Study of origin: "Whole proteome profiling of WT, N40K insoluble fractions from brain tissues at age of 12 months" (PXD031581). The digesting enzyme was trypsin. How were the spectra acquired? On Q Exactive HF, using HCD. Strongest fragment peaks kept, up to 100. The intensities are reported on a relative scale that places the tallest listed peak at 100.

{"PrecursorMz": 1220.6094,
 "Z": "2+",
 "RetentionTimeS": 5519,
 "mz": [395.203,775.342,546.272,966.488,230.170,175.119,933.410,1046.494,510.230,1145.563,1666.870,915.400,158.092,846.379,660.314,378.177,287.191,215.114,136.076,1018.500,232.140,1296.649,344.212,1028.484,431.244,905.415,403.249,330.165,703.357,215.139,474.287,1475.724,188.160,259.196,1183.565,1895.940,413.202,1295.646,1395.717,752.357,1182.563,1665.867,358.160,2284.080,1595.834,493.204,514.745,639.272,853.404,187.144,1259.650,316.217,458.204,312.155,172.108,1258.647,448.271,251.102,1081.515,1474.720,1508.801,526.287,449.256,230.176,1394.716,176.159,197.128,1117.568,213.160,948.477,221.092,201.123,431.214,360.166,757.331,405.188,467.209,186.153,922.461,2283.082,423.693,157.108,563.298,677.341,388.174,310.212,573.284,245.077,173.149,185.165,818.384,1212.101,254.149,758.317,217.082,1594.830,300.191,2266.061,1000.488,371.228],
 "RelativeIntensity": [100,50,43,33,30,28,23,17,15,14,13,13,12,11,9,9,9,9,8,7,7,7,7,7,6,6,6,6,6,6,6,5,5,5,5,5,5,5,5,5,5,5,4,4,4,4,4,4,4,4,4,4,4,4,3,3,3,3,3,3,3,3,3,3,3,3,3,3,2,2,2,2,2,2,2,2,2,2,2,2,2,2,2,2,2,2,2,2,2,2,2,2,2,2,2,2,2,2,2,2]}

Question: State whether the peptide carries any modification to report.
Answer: Yes, as follows: a TMT 6/10/11-plex tag on the N-terminus.

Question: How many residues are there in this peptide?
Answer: Length: 21 residues.

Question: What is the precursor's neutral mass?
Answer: It comes to 2439.204 Da, via (m/z − 1.00728) × 2.

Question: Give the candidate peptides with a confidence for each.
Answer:
  [+229.1629]-GGSDNDASLVITDLTLEDYGR | 0.99

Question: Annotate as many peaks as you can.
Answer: y3 at 395.203 | b6 at 775.342 | b4 at 546.272 | y8 at 966.488 | cleaved tag at 230.170 | y1 at 175.119 | b8 at 933.410 | b9 at 1046.494 | y4 at 510.230 | b10 at 1145.563 | b8-H2O at 915.400 | y1-NH3 at 158.092 | b7 at 846.379 | b5 at 660.314 | y3-NH3 at 378.177 | b1 at 287.191 | y2-NH3 at 215.114 | imm Y at 136.076 | a9 at 1018.500 | y2 at 232.140 | y11 13C at 1296.649 | b2 at 344.212 | b9-H2O at 1028.484 | b3 at 431.244 | a8 at 905.415 | a3 at 403.249 | int ITD at 330.165 | int IT at 215.139 | a1 at 259.196 | y10 13C at 1183.565 | y11 at 1295.646 | y6 at 752.357 | y10 at 1182.563 | y15 at 1665.867 | int LED at 358.160 | y4-NH3 at 493.204 | y5 at 639.272 | y7 at 853.404 | int IT-CO at 187.144 | b11 13C at 1259.650 | a2 at 316.217 | int ITD-H2O at 312.155 | b11 at 1258.647 | y9 at 1081.515 | b13 at 1474.720 | y12 at 1394.716 | int IT-H2O at 197.128 | a10 at 1117.568 | int LV at 213.160 | y8-H2O at 948.477 | int YG at 221.092 | int SL at 201.123 | int TDLT at 431.214 | b6-H2O at 757.331 | y1-H2O at 157.108 | int ED at 245.077 | int LV-CO at 185.165 | a7 at 818.384 | parent-NH3++ at 1212.101 | b6-NH3 at 758.317 | int TD at 217.082 | y14 at 1594.830 | int SLV at 300.191 | int ASLV at 371.228